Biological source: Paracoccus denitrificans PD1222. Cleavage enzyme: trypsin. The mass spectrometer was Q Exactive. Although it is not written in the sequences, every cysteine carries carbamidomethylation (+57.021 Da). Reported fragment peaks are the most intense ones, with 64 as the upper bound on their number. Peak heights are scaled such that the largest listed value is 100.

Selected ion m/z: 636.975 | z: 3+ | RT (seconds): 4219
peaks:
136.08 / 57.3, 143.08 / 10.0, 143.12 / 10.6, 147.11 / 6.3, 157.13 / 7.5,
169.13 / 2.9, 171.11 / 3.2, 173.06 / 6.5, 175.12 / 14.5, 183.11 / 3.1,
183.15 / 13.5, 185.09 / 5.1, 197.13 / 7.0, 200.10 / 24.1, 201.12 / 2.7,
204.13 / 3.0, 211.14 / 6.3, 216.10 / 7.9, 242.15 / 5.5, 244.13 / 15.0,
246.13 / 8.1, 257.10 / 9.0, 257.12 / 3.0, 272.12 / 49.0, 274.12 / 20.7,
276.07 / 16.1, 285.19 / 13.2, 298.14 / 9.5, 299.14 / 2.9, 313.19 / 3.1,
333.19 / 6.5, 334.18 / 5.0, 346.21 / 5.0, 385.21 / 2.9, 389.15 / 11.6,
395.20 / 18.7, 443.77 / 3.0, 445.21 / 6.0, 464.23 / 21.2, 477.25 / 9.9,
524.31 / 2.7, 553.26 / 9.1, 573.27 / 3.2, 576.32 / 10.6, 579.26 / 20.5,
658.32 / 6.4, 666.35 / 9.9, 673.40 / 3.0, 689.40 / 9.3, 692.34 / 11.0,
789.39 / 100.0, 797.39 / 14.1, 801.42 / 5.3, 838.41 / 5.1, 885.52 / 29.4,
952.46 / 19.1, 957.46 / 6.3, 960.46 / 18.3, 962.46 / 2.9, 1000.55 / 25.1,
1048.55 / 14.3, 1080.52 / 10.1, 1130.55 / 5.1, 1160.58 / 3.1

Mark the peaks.
- immonium Y, 136.08
- internal IG-CO, 143.12
- internal IG, 171.11
- b2, 173.06
- y1, 175.12
- internal PL-CO, 183.15
- internal PL, 211.14
- internal SQ, 216.10
- internal IGA, 242.15
- a3, 244.13
- internal QQ, 257.12
- b3, 272.12
- y3, 333.19
- b4, 385.21
- y7++, 395.20
- internal TSQQ, 445.21
- y4, 464.23
- y5, 579.26
- y6, 692.34
- y7, 789.39
- y8, 952.46
- b10, 957.46
- y9, 1080.52

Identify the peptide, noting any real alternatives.
DGVIGATSQQYPLDMASR
Assignment confidence: almost certain
Further peaks fit a co-eluting peptide: LCDPVIVMAAGK (2+), giving y1 147.11, y2 204.13, b2 274.12, y4 346.21, b3 389.15, y5 477.25, y6 576.32, y7 689.40, y9 885.52, y10 1000.55, y11 1160.58